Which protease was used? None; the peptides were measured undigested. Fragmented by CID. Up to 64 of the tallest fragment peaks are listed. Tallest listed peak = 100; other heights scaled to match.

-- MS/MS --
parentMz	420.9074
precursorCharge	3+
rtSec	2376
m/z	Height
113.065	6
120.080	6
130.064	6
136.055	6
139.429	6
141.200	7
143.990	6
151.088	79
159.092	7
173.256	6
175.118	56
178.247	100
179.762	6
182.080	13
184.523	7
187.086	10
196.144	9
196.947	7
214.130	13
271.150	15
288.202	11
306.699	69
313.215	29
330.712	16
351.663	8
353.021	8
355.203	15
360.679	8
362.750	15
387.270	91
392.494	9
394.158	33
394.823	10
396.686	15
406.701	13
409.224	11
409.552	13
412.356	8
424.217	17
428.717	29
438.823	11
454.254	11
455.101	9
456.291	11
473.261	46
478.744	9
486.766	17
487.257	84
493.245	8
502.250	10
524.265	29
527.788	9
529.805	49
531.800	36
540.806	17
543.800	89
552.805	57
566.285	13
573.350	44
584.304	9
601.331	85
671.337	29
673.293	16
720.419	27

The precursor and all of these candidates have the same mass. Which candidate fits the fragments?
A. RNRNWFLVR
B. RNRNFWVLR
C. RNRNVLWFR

(B)
b and y ions matched in the spectrum: 7 for A, 10 for B and 6 for C.

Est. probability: 0.99
Peak identities:
| m/z | ion |
|---|---|
| 120.080 | imm(F) |
| 159.092 | imm(W) |
| 175.118 | y1 |
| 214.130 | b3^2 |
| 271.150 | b2 |
| 288.202 | y2 |
| 387.270 | y3 |
| 409.224 | y6-NH3^2 |
| 428.717 | b6-H2O^2 |
| 478.744 | b7-NH3^2 |
| 487.257 | b7^2 |
| 524.265 | b4-NH3 |
| 543.800 | b8^2 |
| 552.805 | y8^2 |
| 573.350 | y4 |
| 671.337 | b5-NH3 |
| 720.419 | y5 |